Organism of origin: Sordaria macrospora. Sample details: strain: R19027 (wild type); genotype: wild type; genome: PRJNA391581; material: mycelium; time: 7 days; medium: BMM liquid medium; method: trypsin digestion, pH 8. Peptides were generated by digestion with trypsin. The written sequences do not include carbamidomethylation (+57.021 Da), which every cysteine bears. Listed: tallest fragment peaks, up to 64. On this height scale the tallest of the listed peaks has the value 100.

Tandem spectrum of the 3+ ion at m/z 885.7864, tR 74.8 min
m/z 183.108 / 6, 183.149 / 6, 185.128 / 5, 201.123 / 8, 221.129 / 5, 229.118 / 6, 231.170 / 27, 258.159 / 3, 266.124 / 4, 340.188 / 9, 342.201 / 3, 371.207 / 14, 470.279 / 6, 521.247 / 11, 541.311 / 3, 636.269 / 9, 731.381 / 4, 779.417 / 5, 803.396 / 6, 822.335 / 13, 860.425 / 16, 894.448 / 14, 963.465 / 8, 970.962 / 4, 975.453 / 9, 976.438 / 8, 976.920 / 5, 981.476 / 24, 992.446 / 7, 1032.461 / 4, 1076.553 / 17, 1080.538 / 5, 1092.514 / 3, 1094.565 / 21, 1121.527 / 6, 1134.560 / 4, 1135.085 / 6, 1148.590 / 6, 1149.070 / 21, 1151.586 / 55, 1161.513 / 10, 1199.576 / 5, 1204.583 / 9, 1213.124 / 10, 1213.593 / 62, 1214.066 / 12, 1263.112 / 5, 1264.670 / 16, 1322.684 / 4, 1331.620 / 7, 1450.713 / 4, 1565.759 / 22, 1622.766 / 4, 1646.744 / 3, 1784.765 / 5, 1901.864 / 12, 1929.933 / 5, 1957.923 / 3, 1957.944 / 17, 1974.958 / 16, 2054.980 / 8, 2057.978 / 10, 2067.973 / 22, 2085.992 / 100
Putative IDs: {"AIWVATHDSIGLGEDGPTHQPIEVL": "secure"}
Matched intensity: 59% | Bonds covered: 17 of 24 | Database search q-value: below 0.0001 | Protein: Transketolase (SMACR_04018, A0A8S8ZPE7) | Residues the ladder does not order: A1-I2, T6-H7, G13-E14, T18-H19, P21-E23, V24-L25
Matched peaks:
y2 231.170
b2 185.128
b3 371.207
b4 470.279
b5 541.311
b7 779.417
b8 894.448
b9 981.476
b10 1094.565
b11 1151.586
b12 1264.670
b14 1450.713
b15 1565.759
b16 1622.766
b17^2+ 860.425
b19 1957.944
b20 2085.992
y3-H2O 342.201
y22-NH3^2+ 1134.560
b9-H2O 963.465
b10-H2O 1076.553
b20-H2O 2067.973
b23-NH3^2+ 1204.583
a19 1929.933
int(SI) 201.123
int(EV) 229.118
int(HQ) 266.124
int(PIE) 340.188